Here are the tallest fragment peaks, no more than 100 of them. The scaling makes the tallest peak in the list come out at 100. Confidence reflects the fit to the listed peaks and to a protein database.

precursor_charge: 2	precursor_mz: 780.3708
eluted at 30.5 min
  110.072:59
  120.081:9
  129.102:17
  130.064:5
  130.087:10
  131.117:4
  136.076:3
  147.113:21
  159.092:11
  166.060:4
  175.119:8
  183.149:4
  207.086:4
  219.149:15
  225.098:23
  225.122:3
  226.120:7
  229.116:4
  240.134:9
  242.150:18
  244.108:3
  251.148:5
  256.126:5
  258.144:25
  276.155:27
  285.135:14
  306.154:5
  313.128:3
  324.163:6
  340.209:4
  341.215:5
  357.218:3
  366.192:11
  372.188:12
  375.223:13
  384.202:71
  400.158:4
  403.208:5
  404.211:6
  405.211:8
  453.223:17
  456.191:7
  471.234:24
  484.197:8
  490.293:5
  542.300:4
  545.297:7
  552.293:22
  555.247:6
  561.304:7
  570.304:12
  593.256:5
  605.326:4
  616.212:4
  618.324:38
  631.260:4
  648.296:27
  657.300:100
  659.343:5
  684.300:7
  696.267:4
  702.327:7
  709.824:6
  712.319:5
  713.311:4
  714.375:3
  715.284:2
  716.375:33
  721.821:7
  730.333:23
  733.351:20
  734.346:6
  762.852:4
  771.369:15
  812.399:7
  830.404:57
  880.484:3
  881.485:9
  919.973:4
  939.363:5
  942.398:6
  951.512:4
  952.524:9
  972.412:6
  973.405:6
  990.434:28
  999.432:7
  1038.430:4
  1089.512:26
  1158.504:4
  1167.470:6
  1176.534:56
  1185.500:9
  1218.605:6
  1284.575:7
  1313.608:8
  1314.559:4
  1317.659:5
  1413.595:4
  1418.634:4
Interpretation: VFHSVC[+57.0215]PN[+0.9840]GWVEK
ID confidence: 99%
Other possibilities: none close
PTMs: carbamidomethylation on C6 and deamidation on N8; Chemical formula: C71H102N18O20S; Error: +2.0 ppm; Matched intensity: 71%; Backbone bonds with an ion: 11 of 12; Species: Psylliodes chrysocephalus; Observed mass: 1558.727 Da
Fragment ions:
* 110.07 = imm. H
* 120.08 = imm. F
* 129.10 = y1-H2O
* 130.09 = y1-NH3
* 147.11 = y1
* 159.09 = imm. W
* 207.09 = int HS-H2O
* 219.15 = a2
* 225.10 = int HS
* 229.12 = int VE
* 244.11 = int GW
* 258.14 = y2-H2O
* 276.16 = y2
* 285.14 = int FH
* 366.19 = b3-H2O
* 375.22 = y3
* 384.20 = b3
* 453.22 = b4-H2O
* 456.19 = int PN[+0.9840]GW
* 471.23 = b4
* 484.20 = int HSVC[+57.0215]
* 552.29 = b5-H2O
* 561.30 = y4
* 570.30 = b5
* 593.26 = b10^2
* 618.32 = y5
* 648.30 = y11-H2O^2
* 657.30 = y11^2
* 684.30 = int PN[+0.9840]GWVE
* 712.32 = b6-H2O
* 730.33 = b6
* 733.35 = y6
* 771.37 = precursor-H2O^2
* 812.40 = y7-H2O
* 830.40 = y7
* 973.41 = y8-NH3
* 990.43 = y8
* 999.43 = b9
* 1089.51 = y9
* 1176.53 = y10
* 1284.58 = b11

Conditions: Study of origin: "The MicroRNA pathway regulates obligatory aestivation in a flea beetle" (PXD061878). Source organism: Psylliodes chrysocephalus. Experimental condition: material: whole body, adult females (pool of 4). For digestion, trypsin was used. Peptides were fragmented with HCD and the spectra were recorded on Q Exactive.